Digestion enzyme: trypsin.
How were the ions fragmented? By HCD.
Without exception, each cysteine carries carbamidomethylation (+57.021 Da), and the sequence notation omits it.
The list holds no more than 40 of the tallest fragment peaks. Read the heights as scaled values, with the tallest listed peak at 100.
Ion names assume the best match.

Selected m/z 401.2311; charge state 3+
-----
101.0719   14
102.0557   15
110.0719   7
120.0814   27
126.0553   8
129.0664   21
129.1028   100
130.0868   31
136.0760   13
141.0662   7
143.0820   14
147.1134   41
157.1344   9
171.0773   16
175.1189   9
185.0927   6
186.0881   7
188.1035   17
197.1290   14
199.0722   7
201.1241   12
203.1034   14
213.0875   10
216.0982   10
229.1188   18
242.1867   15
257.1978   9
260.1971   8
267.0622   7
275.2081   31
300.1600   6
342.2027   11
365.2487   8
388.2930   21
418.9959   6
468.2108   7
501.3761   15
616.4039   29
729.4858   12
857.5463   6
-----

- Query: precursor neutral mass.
  The m/z less the proton mass (1.00728), all multiplied by 3, is 1200.671 Da.

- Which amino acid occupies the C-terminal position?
  Lysine, written K.

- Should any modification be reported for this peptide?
  No modifications to list.

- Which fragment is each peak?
  129.10 → y1-H2O+
147.11 → y1+
275.21 → y2+
130.09 → y1-NH3+
616.40 → y5+
388.29 → y3+
188.10 → a2+
102.06 → immonium E
501.38 → y4+
729.49 → y6+
342.20 → internal LDL
216.10 → b2+
257.20 → y2-H2O+
365.25 → y6++
199.07 → b2-NH3+
857.55 → y8+

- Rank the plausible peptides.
  * NTEGALDLLKK | near certain, 99%